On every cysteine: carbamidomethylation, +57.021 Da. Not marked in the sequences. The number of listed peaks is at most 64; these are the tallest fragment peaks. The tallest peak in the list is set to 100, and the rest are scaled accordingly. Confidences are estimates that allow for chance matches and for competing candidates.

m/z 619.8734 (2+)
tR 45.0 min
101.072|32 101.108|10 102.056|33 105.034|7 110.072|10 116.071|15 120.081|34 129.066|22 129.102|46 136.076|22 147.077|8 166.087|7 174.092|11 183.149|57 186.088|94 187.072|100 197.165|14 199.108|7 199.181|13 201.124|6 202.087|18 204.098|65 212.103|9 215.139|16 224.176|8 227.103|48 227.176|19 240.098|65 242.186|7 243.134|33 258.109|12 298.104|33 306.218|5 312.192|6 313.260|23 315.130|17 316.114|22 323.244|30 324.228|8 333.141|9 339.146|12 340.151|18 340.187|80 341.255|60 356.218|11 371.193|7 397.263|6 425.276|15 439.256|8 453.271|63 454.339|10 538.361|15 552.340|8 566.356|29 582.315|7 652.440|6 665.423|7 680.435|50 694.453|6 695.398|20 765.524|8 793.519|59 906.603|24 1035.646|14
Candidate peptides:
* KIVPEILLEQG: 99%
PTMs: none
Molecular formula: C57H99N13O17
Precursor error: +3.3 ppm
Explained intensity: 58%
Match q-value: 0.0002
Neutral mass: 1237.732 Da
Order taken from the database: K1-I2, P4-I6, Q10-G11
Assigned peaks: y2 at 204.10, y3 at 333.14, b2 at 242.19, b3 at 341.26, b6 at 680.44, b7 at 793.52, b7(2+) at 397.26, b8 at 906.60, b9 at 1035.65, y2-H2O at 186.09, y2-NH3 at 187.07, y3-H2O at 315.13, y3-NH3 at 316.11, b2-H2O at 224.18, b3-H2O at 323.24, b3-NH3 at 324.23, a1 at 101.11, a3 at 313.26, a6 at 652.44, a7 at 765.52, internal-PEI at 340.19, internal-EIL at 356.22, internal-LEQ at 371.19, internal-IVPE at 439.26, internal-PEIL at 453.27, internal-PEILL at 566.36, internal-PEILLE at 695.40, imm(Q) at 101.07, imm(E) at 102.06

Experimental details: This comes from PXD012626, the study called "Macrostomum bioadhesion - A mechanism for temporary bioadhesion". The sample was obtained from Macrostomum lignano. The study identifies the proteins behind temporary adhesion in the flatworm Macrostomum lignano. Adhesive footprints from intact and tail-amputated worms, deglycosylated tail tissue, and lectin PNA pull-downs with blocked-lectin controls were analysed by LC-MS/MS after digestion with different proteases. Recorded for this sample: strain: DV1; material: tail tissue; extract: deglycosylated. Proteins were cut into peptides with Lys-N. Mass spectrometer Q Exactive, fragmentation HCD.